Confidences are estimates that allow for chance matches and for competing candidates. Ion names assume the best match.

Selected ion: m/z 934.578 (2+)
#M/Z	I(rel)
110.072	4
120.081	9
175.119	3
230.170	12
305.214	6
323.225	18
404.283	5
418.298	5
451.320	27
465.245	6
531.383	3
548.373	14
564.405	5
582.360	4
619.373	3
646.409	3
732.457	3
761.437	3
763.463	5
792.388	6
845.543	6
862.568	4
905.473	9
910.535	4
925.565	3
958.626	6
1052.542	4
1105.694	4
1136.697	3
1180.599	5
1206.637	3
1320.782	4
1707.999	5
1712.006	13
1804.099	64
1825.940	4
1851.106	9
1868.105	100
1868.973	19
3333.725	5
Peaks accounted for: y1 at 451.320, y2 at 548.373, y4 at 763.463, y5 at 910.535, y7 at 1136.697, b1 at 404.283, b3 at 619.373, b4 at 732.457, b5 at 845.543, b6 at 958.626, b7 at 1105.694, b9 at 1320.782, prec-H2O++ at 925.565, immonium F at 120.081, tag ion at 305.214
Call: (tmtpro)-VSQLLLFTNPK(tmtpro) (very high, 99%)
Modified residues: a TMTpro tag on the N-terminus and a TMTpro tag on K11
Bond coverage: 8 of 10
Species: Python bivittatus

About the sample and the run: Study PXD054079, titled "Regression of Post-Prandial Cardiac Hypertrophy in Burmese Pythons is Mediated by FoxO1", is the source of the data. Taxon: Python bivittatus. Recorded for this sample: material: heart ventricle tissue; mixed: pooled feeding timepoints (TMT multiplex). Proteolysis was carried out with trypsin. Measured on Q Exactive HF-X. Multiply charged fragments may be listed at their singly charged m/z, since the data were charge-deconvoluted.